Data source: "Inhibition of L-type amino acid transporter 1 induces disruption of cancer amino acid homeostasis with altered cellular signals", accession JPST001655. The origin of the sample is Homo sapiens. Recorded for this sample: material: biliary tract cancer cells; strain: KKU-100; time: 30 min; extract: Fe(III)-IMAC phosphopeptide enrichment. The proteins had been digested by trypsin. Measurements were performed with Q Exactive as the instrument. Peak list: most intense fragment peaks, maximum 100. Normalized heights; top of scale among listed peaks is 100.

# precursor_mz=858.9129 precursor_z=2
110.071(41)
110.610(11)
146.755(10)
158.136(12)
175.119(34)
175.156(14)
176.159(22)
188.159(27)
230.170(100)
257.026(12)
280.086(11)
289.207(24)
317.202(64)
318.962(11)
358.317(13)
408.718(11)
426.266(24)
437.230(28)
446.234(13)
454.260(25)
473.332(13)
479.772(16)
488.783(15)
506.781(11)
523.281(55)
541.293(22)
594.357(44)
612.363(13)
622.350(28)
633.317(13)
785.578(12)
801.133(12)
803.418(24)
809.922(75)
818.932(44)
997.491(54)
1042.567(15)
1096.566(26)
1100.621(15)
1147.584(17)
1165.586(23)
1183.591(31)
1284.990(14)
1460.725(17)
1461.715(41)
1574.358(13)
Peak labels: 175.12: y1 | 633.32: y6 | 803.42: y8 | 997.49: y10 | 1096.57: y11 | 317.20: b1 | 454.26: b2 | 1165.59: y12-H3PO4 | 523.28: b3-H3PO4 | 622.35: b4-H3PO4 | 437.23: b7-H3PO4++ | 289.21: a1 | 426.27: a2 | 809.92: p-H3PO4++ | 110.07: H immonium | 230.17: whole tag
Peptide candidates: {"[TMT6plex]-SHS[Phospho]VHGGLLGAGC[Carbamidomethyl]R": 0.99}
Formula: C65[13C]4H115N23[15N]O23PS
Calculated monoisotopic mass: 1715.8130 Da
Mass error: -1.0 ppm
Explained intensity: 55%
Backbone bonds with an ion: 7 of 13
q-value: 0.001
Protein: Leucine-rich repeat and fibronectin type-III domain-containing protein 4 (LRFN4, Q6PJG9)
Protein positions: 608-621
Organism: Homo sapiens